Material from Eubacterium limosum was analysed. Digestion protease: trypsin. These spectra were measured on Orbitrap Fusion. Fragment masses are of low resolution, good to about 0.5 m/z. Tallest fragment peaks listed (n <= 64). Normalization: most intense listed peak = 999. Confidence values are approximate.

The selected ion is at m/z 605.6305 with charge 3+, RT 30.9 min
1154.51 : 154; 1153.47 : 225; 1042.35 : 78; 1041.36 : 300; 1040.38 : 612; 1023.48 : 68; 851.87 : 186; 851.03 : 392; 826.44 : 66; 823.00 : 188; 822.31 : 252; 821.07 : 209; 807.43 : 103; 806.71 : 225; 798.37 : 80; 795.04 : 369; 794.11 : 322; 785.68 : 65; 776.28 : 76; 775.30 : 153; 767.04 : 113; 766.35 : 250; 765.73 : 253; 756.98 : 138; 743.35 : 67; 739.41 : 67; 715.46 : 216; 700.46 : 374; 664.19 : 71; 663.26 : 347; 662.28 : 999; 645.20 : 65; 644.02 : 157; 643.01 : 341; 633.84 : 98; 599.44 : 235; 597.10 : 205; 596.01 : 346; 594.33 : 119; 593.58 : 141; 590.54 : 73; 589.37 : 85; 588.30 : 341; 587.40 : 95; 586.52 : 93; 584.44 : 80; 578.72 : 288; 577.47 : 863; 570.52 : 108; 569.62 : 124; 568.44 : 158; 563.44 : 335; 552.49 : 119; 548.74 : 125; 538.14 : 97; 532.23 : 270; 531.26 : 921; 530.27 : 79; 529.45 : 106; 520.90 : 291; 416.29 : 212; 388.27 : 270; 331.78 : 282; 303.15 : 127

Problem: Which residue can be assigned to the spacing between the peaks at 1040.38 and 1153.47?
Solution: They sit 113.09 apart, and that matches leucine or isoleucine (L/I) (residue mass 113.08).

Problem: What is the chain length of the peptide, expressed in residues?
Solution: The peptide has 15 residues.

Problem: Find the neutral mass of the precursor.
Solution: The calculation (m/z − 1.00728) × 3 returns 1813.870 Da.

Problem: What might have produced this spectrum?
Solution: IDYHPIDGEIMDLQR (0.99)

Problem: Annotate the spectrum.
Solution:
303.15: y(2)
416.29: y(3)
531.26: y(4)
662.28: y(5)
331.78: y(5)++
775.30: y(6)
388.27: y(6)++
794.11: y(13)++
739.41: b(6)
1040.38: b(9)
520.90: b(9)++
1153.47: b(10)
577.47: b(10)++
643.01: b(11)++
700.46: b(12)++
756.98: b(13)++
821.07: b(14)++
633.84: b(11)-H2O++
532.23: y(4) 13C
663.26: y(5) 13C
776.28: y(6) 13C
1041.36: b(9) 13C
1154.51: b(10) 13C

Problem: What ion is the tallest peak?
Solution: Peak m/z 662.28 -> y(5): the last 5 residues (MDLQR), charge 1+.

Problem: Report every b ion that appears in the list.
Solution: b6, b9, b10, b11, b12, b13 and b14.

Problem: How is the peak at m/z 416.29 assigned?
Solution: m/z 416.29 is due to y(3), that is, the last 3 residues (LQR), charge 1+.

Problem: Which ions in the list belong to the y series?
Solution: y2, y3, y4, y5, y6 and y13.